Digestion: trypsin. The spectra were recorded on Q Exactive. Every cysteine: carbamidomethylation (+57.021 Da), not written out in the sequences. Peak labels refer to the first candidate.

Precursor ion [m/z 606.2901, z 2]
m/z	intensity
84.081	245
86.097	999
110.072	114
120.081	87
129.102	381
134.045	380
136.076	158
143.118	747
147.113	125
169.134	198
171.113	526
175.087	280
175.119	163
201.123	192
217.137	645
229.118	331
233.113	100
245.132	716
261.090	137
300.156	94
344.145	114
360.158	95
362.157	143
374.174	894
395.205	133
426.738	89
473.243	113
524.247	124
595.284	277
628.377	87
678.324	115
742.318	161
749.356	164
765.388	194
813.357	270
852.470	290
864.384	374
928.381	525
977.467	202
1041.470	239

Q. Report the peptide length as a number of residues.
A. 11 residues long.

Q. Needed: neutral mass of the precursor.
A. Taking the proton mass 1.00728 off the m/z and then multiplying by 2 gives 1210.566 Da.

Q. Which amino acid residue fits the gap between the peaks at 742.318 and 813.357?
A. The interval measures 71.039 and matches alanine (A), residue mass 71.037.

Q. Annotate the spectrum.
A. Imm-L/I = 86.097 | a2 = 143.118 | b2 = 171.113 | y8 = 928.381 | y8-64 = 864.384 | y5 = 595.284 | y7 = 813.357 | y9 = 1041.470 | y9-64 = 977.467 | y7-64 = 749.356 | y1 = 175.119 | y6 = 742.318 | Imm-Y = 136.076 | y3 = 395.205 | y4 = 524.247 | y6-64 = 678.324 | int IDA = 300.156

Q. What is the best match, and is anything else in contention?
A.
  AVIDAM[Oxidation]AEYGR, probability 0.99

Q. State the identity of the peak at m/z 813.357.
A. You are looking at y7 at m/z 813.357, which corresponds to the last 7 residues (AMAEYGR), charge 1+.